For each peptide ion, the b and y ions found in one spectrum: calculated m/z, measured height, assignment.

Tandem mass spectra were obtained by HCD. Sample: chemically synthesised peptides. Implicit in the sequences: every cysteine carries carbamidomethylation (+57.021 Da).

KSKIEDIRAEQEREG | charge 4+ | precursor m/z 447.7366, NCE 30
216.134 25 b2
344.229 3 b3
351.195 1 b6++
361.183 9 y3
390.887 1 b10+++
482.239 1 y12+++
487.736 9 y8++
490.226 13 y4
524.937 9 y13+++
544.278 100 y9++
553.948 62 y14+++
585.828 4 b10++
601.792 54 y10++
618.284 8 y5
666.313 56 y11++
722.855 67 y12++
818.364 3 y7

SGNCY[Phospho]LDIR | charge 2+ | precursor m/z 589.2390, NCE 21
145.061 7 b2
175.119 25 y1
259.104 19 b3
288.203 94 y2
403.230 20 y3
419.134 15 b4
460.191 18 y6++
516.314 27 y4
517.212 100 y7++
545.723 24 y8++
662.164 11 b5
759.344 40 y5
775.248 6 b6
890.275 52 b7
919.374 50 y6
1003.359 9 b8
1033.417 2 y7

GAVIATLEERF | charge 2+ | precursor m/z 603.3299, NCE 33
129.066 3 b2
166.086 2 y1
228.134 71 b3
322.187 8 y2
341.218 13 b4
347.182 1 y5++
397.706 1 y6++
412.255 4 b5
451.230 17 y3
513.303 2 b6
580.273 25 y4
693.357 21 y5
794.404 63 y6
865.441 100 y7
978.525 41 y8
1077.594 3 y9

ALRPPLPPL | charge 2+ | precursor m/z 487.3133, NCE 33
132.102 3 y1
229.155 42 y2
268.171 4 b5++
324.713 3 b6++
326.207 74 y3
341.230 17 b3
373.240 11 b7++
421.766 2 b8++
438.282 3 b4
535.335 1 b5
633.397 2 y6
648.419 100 b6
745.472 2 b7
789.498 4 y7

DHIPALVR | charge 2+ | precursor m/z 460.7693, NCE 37
175.119 13 y1
253.093 100 b2
274.187 2 y2
366.177 11 b3
387.271 1 y3
458.309 2 y4
555.361 76 y5
668.445 13 y6

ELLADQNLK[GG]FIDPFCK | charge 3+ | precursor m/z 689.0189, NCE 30
147.113 4 y1
243.134 30 b2
276.136 2 y4++
307.143 19 y2
356.218 5 b3
427.255 2 b4
454.212 5 y3
551.265 100 y4
584.795 10 y8++
641.337 4 y9++
666.292 42 y5
670.341 2 b6
698.358 3 y10++
762.387 2 y11++
779.376 24 y6
784.384 8 b7
819.901 12 y12++
855.419 19 y13++
897.468 7 b8
911.961 17 y14++
926.444 55 y7
968.503 1 y15++
1168.582 15 y8
1281.666 2 y9
1395.709 2 y10